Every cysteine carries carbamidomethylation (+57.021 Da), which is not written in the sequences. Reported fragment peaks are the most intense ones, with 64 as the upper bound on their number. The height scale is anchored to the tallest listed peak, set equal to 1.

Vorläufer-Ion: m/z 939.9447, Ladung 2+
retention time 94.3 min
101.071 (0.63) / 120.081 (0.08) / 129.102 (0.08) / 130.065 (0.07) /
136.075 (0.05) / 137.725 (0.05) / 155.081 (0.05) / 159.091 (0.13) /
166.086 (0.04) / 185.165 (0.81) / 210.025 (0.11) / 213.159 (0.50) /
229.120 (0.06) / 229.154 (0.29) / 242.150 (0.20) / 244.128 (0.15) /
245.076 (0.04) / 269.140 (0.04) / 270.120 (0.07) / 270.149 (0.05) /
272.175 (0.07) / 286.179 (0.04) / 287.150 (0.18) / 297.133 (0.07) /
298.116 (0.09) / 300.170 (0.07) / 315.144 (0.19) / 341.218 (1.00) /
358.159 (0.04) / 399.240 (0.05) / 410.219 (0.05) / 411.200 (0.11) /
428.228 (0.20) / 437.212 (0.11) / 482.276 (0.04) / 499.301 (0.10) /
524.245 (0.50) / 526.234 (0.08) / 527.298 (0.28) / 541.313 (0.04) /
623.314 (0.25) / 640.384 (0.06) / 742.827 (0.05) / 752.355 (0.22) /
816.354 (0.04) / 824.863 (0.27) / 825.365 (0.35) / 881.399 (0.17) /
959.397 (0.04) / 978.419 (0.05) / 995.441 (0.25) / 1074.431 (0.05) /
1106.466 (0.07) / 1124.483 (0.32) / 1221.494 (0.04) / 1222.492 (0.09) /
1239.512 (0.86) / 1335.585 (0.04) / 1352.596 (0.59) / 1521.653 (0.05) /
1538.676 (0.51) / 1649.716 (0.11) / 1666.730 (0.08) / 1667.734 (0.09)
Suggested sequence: VIQWLDENEEVSRDF
Estimated confidence: 99%
PTMs: none; Theoretical neutral mass: 1877.8796 Da; Error: -2.5 ppm; Explained intensity: 85%; Backbone bonds with an ion: 12 of 14; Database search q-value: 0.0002; Protein: Protein unc-13 homolog A (UNC13A, Q9UPW8); Protein positions: 1149-1163; Protein's organism: Homo sapiens; Residues whose order the peaks leave open: V1-I2, R13-D14
Ion assignments:
166.086 y1
437.212 y3
524.245 y4
623.314 y5
752.355 y6
881.399 y7
995.441 y8
1124.483 y9
1239.512 y10
1352.596 y11
1538.676 y12
1666.730 y13
213.159 b2
341.218 b3
527.298 b4
640.384 b5
978.419 y8-NH3
1106.466 y9-H2O
1221.494 y10-H2O
1222.492 y10-NH3
1521.653 y12-NH3
1649.716 y13-NH3
824.863 y13-H2O++
185.165 a2
499.301 a4
229.120 int(LD)
242.150 int(IQ)
245.076 int(DE)
272.175 int(WL-CO)
287.150 int(QW-CO)
300.170 int(WL)
315.144 int(QW)
358.159 int(LDE)
428.228 int(IQW)
541.313 int(IQWL)
101.071 immonium Q
120.081 immonium F
159.091 immonium W
825.365 y13-H2O++ 13C
1667.734 y13 13C

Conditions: The origin of the sample is Homo sapiens. The sample: material: prefrontal cortex, sarkosyl-insoluble filament extract; clinical group: FTLD-TDP type C; extract: sarkosyl-insoluble, chymotrypsin digest; fraction: 2. The digesting enzyme was chymotrypsin. The fragmentation method was HCD, and the measurements were made on Q Exactive Plus.